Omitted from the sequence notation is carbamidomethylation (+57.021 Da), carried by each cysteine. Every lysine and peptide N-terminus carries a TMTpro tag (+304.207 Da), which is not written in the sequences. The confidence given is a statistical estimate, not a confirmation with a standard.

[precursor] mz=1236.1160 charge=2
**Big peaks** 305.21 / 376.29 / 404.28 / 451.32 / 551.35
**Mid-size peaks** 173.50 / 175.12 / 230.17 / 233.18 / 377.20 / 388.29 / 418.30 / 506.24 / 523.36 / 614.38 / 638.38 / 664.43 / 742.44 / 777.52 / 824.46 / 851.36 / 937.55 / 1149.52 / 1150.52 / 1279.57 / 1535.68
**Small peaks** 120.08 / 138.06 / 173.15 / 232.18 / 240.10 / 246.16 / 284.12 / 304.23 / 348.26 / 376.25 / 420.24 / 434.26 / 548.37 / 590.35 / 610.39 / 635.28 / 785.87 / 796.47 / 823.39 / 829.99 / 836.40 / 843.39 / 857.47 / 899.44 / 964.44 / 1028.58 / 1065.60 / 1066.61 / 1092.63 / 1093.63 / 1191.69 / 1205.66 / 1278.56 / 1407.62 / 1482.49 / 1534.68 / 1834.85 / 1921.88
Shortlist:
- VFSWLQQEGQLSEEEMAR, firm, 99%
Calculated mass: 2470.2123 Da
Bonds covered: 15 of 17
Species: Rattus norvegicus
Measured neutral mass: 2470.217 Da
Residues whose order the peaks leave open: G9-Q10, S12-E13
Annotation: 120.08 [Imm-F] | 175.12 [y_1] | 246.16 [y_2] | 305.21 [cleaved tag] | 376.29 [a_1] | 377.20 [y_3] | 404.28 [b_1] | 506.24 [y_4] | 523.36 [a_2] | 551.35 [b_2] | 610.39 [a_3] | 635.28 [y_5] | 638.38 [b_3] | 796.47 [a_4] | 824.46 [b_4] | 851.36 [y_7] | 937.55 [b_5] | 964.44 [y_8] | 1065.60 [b_6] | 1066.61 [b_6 M+1] | 1149.52 [y_10] | 1150.52 [y_10 M+1] | 1278.56 [y_11] | 1279.57 [y_11 M+1] | 1534.68 [y_13]

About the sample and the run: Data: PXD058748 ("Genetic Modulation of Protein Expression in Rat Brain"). organism=Rattus norvegicus. The sample: material: whole brain. The proteins underwent trypsin digestion. Run on Orbitrap Fusion, fragmented with HCD.